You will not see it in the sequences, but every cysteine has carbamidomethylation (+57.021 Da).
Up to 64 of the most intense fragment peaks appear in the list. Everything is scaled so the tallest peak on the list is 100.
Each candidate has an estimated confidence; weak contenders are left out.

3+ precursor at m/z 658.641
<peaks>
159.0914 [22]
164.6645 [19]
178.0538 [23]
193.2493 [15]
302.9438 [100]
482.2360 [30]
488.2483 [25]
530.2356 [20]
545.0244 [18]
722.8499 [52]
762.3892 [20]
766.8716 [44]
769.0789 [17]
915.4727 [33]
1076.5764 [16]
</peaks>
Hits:
1) GAAGWSPSSSGNPMAKPESR: 60%
Interpreted peaks: 159.0914 imm W; 488.2483 y(4); 530.2356 b(6); 722.8499 y(14)^2+; 915.4727 y(8)

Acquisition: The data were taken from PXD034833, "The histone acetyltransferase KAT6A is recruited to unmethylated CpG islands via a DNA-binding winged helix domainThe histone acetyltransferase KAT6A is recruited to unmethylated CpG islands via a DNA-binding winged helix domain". Source species: Homo sapiens. Recorded for this sample: strain: HEK293; material: cells; extract: FLAG immunoprecipitation. The digesting enzyme was trypsin. Tandem mass spectra were obtained on Q Exactive HF by means of HCD fragmentation.